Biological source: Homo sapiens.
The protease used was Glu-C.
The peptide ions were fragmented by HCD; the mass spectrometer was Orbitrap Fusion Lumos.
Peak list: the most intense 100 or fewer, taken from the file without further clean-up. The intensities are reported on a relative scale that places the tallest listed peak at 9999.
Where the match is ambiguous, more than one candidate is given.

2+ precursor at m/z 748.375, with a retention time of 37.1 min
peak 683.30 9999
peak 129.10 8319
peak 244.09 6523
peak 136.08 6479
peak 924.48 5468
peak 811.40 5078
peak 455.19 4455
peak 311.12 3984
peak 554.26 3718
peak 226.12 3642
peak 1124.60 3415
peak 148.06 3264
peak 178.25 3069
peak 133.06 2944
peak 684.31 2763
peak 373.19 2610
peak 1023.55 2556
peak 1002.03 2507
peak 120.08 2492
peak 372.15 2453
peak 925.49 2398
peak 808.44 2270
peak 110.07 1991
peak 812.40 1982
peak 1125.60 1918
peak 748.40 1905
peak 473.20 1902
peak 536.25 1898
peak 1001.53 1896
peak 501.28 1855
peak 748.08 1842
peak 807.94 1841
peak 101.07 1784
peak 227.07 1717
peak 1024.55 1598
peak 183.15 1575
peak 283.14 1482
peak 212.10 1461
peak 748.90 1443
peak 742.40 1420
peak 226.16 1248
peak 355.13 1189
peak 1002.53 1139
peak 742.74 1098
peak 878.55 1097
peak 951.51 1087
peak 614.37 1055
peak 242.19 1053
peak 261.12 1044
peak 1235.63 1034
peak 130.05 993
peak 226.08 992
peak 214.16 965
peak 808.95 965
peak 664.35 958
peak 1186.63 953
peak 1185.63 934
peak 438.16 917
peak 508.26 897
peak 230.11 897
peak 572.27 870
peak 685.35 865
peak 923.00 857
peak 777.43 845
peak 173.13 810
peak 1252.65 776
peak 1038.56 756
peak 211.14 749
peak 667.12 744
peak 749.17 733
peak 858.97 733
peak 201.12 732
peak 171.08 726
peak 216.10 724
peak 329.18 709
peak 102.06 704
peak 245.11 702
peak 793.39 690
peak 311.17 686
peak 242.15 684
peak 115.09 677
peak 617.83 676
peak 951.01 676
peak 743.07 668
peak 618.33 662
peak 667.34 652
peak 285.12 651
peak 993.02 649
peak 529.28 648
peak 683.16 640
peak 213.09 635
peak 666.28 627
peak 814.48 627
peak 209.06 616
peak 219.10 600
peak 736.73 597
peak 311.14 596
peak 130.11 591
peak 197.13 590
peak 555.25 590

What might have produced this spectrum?
1. DQQTVLKPQFYE: high

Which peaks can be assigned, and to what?
y1 at 148.06, y2 at 311.12, y5 at 683.30, y6 at 811.40, y7 at 924.48, y8 at 1023.55, y9 at 1124.60, y10 at 1252.65, b2 at 244.09, b3 at 372.15, b4 at 473.20, b5 at 572.27, b6 at 685.35, b9 at 1038.56, b10 at 1185.63, y1-H2O at 130.05, y5-NH3 at 666.28, y6-H2O at 793.39, y10-NH3 at 1235.63, y10-H2O(2+) at 617.83, b2-H2O at 226.08, b2-NH3 at 227.07, b3-NH3 at 355.13, b4-H2O at 455.19, b5-H2O at 554.26, b6-H2O at 667.34, a2 at 216.10, int. TV-CO at 173.13, int. TV at 201.12, int. QT-H2O at 212.10, int. PQ at 226.12, int. KP at 226.16, int. QT at 230.11, int. LK at 242.19, int. FY-CO at 283.14, int. FY at 311.14, int. QTV-H2O at 311.17, int. QTV at 329.18, int. PQF at 373.19, int. KPQF at 501.28, int. PQFY at 536.25, imm. Q at 101.07, imm. E at 102.06, imm. F at 120.08, imm. Y at 136.08, y10-H2O(2+) iso1 at 618.33, y5 iso1 at 684.31, y6 iso1 at 812.40, y7 iso1 at 925.49, y8 iso1 at 1024.55, y9 iso1 at 1125.60, b10 iso1 at 1186.63

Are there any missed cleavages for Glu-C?
None.

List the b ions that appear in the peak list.
b2, b3, b4, b5, b6, b9 and b10.